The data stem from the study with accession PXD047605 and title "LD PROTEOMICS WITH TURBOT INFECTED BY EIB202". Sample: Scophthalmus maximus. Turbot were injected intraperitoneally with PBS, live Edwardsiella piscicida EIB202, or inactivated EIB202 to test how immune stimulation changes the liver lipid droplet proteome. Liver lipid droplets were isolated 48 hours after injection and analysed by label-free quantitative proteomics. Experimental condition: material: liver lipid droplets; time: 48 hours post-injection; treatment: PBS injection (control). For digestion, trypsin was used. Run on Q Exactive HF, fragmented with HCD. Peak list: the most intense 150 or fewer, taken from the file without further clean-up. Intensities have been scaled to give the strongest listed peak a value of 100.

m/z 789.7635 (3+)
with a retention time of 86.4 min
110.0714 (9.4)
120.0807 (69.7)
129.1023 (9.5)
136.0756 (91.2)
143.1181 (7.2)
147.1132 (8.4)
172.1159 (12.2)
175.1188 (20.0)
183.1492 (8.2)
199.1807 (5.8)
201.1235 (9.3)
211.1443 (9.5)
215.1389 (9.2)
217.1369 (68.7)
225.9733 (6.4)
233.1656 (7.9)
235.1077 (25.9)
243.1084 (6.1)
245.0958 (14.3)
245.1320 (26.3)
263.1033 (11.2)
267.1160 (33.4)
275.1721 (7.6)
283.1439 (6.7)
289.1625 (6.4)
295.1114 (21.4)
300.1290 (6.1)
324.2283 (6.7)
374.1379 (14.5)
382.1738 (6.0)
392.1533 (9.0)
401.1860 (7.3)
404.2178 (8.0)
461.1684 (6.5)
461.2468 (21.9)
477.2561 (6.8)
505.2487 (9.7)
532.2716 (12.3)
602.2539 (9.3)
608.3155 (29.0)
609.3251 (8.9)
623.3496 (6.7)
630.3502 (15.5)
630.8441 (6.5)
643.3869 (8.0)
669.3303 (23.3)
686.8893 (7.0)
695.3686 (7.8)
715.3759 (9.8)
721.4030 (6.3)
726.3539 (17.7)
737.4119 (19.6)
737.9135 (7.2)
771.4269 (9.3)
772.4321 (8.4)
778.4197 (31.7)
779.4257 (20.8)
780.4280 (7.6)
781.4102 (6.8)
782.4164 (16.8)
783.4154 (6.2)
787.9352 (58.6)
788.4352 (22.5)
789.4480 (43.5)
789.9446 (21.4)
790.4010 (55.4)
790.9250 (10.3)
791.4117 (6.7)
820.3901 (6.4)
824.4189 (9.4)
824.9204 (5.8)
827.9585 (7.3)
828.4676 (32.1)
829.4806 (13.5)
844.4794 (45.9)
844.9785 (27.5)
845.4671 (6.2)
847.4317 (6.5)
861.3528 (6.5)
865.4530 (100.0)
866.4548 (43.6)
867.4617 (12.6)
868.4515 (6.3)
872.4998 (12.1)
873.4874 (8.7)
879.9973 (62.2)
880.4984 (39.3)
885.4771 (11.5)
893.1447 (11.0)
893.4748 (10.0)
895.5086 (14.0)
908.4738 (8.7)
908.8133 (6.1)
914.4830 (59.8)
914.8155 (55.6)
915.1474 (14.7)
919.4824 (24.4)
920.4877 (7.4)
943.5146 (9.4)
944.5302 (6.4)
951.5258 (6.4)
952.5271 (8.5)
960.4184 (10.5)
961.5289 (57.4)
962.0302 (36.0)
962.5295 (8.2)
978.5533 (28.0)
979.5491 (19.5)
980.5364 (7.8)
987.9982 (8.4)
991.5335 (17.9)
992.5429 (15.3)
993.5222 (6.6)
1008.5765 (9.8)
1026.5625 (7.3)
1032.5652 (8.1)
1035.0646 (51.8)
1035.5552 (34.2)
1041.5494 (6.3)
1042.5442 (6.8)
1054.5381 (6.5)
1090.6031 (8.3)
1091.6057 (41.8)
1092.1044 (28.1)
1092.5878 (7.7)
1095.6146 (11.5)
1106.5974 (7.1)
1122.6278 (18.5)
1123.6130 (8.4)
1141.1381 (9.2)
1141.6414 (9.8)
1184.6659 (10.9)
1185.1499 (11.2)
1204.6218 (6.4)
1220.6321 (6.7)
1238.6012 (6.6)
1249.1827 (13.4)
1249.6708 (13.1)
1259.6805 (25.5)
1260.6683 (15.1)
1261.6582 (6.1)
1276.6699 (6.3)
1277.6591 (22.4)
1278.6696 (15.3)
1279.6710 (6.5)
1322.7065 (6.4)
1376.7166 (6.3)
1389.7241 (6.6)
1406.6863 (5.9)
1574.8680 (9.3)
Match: M[+15.9949]FPLPLLYVGNQISGLFGTQR [0.90]
Modifications: oxidation on M1
Molecular formula: C110H171N27O29S
Monoisotopic mass: 2366.2457 Da
Share of listed intensity explained: 27%
Backbone bonds with an ion: 14 of 20
Marked peaks: 865.4530 (y8+) | 136.0756 (Y immonium) | 120.0807 (F immonium) | 866.4548 (y8+ isotope) | 267.1160 (a2+) | 828.4676 (b7+) | 778.4197 (y7+) | 608.3155 (y5+) | 1277.6591 (y12+) | 461.2468 (y4+) | 295.1114 (b2+) | 779.4257 (y7+ isotope) | 175.1188 (y1+) | 991.5335 (b8+) | 992.5429 (b8+ isotope) | 1278.6696 (y12+ isotope) | 867.4617 (y8+ 2nd isotope) | 505.2487 (b4+) | 1090.6031 (b9+) | 780.4280 (y7+ 2nd isotope) | 1106.5974 (y10+) | 477.2561 (a4+) | 324.2283 (internal LPL) | 1220.6321 (y11+) | 1389.7241 (b12+) | 1279.6710 (y12+ 2nd isotope) | 721.4030 (y6+) | 1376.7166 (y13+) | 300.1290 (internal GNQ)
Likely also present: MLSSPM[+15.9949]ESVLFYAITTLHNLLLHQEGAK, 4+, precursor 790.66. Ions: 147.1132 (y1+) | 245.1320 (b2+) | 275.1721 (y3+) | 532.2716 (y5+) | 669.3303 (y6+) | 782.4164 (y7+) | 1122.6278 (y10+) | 1259.6805 (y11+) | 1574.8680 (y14+)